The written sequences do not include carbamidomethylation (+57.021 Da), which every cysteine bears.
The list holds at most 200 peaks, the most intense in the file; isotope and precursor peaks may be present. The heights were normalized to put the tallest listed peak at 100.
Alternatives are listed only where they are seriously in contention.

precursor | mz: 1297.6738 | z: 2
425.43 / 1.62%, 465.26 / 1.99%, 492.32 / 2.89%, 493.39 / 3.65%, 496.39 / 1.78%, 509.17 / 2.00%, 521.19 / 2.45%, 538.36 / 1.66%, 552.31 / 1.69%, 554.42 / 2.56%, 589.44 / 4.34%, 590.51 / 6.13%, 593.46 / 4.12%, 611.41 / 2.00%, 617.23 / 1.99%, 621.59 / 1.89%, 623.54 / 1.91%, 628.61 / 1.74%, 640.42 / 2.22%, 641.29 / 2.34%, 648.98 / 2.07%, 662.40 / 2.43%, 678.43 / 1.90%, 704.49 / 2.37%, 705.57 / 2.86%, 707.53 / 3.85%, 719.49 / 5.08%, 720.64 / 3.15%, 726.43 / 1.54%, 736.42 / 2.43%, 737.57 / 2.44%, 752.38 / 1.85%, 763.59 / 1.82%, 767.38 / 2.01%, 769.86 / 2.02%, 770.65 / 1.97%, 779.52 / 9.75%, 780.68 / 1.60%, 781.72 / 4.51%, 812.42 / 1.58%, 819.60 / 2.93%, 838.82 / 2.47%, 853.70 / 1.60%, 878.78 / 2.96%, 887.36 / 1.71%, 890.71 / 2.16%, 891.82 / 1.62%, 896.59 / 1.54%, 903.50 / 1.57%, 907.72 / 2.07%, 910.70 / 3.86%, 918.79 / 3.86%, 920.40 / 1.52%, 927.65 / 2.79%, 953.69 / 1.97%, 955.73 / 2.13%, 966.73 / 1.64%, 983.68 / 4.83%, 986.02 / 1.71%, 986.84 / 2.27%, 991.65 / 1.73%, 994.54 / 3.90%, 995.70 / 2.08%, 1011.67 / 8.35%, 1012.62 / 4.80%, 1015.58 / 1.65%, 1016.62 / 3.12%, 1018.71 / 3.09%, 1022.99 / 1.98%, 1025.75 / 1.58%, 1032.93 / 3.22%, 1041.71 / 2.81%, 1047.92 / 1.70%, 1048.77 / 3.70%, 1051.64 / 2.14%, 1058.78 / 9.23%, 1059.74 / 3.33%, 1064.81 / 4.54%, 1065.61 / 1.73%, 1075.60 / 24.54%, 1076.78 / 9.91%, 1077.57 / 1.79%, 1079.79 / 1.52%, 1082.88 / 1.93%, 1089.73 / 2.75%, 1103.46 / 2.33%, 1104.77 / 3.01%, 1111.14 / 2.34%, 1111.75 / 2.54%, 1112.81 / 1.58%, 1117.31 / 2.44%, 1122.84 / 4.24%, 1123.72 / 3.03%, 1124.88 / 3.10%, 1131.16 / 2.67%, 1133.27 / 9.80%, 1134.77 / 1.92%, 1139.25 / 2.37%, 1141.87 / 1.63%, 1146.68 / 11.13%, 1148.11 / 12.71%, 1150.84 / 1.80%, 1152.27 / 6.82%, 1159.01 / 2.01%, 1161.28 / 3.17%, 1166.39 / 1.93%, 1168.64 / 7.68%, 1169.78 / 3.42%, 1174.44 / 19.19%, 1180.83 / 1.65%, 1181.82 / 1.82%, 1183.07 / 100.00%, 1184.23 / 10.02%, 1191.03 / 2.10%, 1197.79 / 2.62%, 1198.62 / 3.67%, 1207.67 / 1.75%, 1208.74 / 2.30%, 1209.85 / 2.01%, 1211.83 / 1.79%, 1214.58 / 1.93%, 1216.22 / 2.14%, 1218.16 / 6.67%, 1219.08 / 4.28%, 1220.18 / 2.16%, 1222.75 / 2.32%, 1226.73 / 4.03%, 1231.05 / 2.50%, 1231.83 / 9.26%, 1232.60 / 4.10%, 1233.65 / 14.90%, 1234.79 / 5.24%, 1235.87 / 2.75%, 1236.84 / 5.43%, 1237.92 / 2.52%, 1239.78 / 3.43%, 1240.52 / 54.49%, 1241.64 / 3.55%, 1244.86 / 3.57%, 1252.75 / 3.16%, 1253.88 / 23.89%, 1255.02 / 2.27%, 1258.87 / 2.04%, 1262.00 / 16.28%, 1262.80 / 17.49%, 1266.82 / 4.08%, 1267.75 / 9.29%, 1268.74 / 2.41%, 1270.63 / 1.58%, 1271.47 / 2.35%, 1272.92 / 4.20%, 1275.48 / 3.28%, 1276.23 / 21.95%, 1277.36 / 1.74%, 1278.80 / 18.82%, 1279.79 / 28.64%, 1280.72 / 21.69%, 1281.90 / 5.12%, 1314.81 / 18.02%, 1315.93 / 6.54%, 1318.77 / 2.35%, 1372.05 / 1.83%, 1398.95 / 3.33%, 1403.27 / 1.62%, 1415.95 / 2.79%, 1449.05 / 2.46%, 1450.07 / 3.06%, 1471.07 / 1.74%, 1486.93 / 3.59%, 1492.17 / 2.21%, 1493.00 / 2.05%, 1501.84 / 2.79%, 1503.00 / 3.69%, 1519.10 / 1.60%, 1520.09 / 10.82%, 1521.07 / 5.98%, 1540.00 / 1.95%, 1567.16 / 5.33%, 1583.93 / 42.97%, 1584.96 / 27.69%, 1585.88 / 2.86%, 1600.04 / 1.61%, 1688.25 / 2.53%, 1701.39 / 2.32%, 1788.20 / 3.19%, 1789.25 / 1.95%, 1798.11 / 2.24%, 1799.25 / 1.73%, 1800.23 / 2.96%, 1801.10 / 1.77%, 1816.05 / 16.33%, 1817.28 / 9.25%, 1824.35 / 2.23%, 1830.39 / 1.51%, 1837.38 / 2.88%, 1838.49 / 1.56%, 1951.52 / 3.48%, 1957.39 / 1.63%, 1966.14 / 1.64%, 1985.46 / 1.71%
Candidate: DDVLGQLNRPATPAAPAQPAGPRPNA
Reliability: almost certain, 99%
Modifications: none
Chemical formula: C111H180N36O36
Monoisotopic mass: 2593.3361 Da
Precursor mass error: -1.2 ppm
Share of listed intensity explained: 38%
Bond coverage: 10 of 25
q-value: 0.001
From protein: Dihydrolipoyllysine-residue succinyltransferase component of 2-oxoglutarate dehydrogenase complex (sucB, Q1CZK2)
Protein positions: 141-166
Protein's organism: Myxococcus xanthus
Identified fragments: 554.42 y5 | 779.52 y8 | 1075.60 y11 | 1146.68 y12 | 1314.81 y14 | 1486.93 y16 | 1583.93 y17 | 1133.27 y23^2 | 1183.07 y24^2 | 1240.52 y25^2 | 1011.67 b9 | 1280.72 b12 | 1816.05 b18 | 994.54 b9-NH3 | 1262.80 b12-H2O | 1501.84 b15-H2O | 1798.11 b18-H2O | 1252.75 a12 | 780.68 y8 13C | 995.70 b9-NH3 13C | 1012.62 b9 13C | 1281.90 b12 13C | 1315.93 y14 13C | 1584.96 y17 13C | 1799.25 b18-H2O 13C

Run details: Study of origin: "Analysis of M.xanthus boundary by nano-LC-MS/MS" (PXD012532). organism=Myxococcus xanthus DK 1622. Sample details: strain: DK1622; material: colony cells from interaction zone; medium: CTT agar (1.5%); pairing: wild type with wild type (non-boundary); genotype: wild type. Cleaved with trypsin. For these measurements the instrument was LTQ Orbitrap Velos and fragmentation was done by CID. Expect fragment mass errors of up to 0.5 m/z.